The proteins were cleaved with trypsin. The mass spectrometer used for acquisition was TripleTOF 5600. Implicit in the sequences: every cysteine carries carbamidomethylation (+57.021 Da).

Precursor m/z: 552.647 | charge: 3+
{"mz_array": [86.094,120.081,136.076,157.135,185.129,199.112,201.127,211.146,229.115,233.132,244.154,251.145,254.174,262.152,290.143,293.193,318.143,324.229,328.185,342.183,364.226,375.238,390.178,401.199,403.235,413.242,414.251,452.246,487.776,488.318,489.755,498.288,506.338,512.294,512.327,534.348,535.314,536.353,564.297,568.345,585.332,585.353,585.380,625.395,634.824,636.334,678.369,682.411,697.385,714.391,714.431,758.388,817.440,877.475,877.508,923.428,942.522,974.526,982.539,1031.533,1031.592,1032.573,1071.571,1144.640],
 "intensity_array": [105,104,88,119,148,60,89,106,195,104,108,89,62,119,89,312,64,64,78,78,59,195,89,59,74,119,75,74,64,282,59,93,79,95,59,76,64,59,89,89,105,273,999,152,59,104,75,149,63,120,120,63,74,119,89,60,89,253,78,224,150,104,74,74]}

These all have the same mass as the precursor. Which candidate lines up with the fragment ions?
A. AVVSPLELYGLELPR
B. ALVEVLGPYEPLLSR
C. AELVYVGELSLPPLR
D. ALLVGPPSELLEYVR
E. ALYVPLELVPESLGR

Option B.

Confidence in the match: confident
Peaks accounted for: y(2) at 262.152; y(3) at 375.238; y(4) at 488.318; y(5) at 585.380; y(5) 2+ at 293.193; y(7) at 877.475; y(8) at 974.526; y(8) 2+ at 487.776; y(9) at 1031.533; y(10) at 1144.640; b(2) at 185.129; b(4) at 413.242; b(6) at 625.395; b(7) at 682.411; b(9) at 942.522; b(10) at 1071.571; y(5)-NH3 at 568.345; y(6)-NH3 at 697.385; y(12)-NH3 2+ at 678.369; a(2) at 157.135; int PL at 211.146; int GPY at 318.143; int PLL at 324.229; int VEV at 328.185; Imm-L/I at 86.094; Imm-Y at 136.076